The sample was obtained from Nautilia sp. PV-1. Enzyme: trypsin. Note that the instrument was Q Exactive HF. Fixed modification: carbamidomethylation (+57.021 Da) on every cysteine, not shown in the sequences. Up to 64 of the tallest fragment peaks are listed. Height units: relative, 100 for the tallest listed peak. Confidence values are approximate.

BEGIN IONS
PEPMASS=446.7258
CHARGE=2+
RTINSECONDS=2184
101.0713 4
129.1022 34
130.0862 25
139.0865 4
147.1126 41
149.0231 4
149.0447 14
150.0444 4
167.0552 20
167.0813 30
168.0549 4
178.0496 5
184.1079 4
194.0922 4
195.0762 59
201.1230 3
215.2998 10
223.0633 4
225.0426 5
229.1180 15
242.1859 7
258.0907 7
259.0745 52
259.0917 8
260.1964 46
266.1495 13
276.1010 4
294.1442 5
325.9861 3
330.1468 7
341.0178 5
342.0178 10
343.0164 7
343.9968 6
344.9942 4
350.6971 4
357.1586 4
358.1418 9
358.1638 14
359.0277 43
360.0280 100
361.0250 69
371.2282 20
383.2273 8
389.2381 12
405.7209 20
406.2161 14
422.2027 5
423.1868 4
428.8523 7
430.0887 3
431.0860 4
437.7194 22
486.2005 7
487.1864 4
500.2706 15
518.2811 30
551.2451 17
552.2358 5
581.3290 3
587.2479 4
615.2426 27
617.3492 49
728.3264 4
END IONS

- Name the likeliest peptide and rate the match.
  QM[+15.9949]VEELK (confident, 99%)

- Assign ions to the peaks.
  259.0745 b(2)-NH3; 617.3492 y(5); 260.1964 y(2); 147.1126 y(1); 129.1022 y(1)-H2O; 518.2811 y(4); 615.2426 b(5)-H2O; 130.0862 y(1)-NH3; 437.7194 prec-H2O++; 371.2282 y(3)-H2O; 500.2706 y(4)-H2O; 389.2381 y(3); 358.1418 b(3)-NH3; 486.2005 b(4)-H2O; 242.1859 y(2)-H2O; 258.0907 b(2)-H2O; 276.1010 b(2); 728.3264 b(6)-H2O; 101.0713 a(1); 357.1586 b(3)-H2O; 487.1864 b(4)-NH3

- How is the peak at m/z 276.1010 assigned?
  Peak m/z 276.1010 -> b(2): the first 2 residues (QM), charge 1+.

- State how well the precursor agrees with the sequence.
  The theoretical m/z is 446.7259, which gives an error of -0.1 ppm.

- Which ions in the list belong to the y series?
  y1, y2, y3, y4 and y5.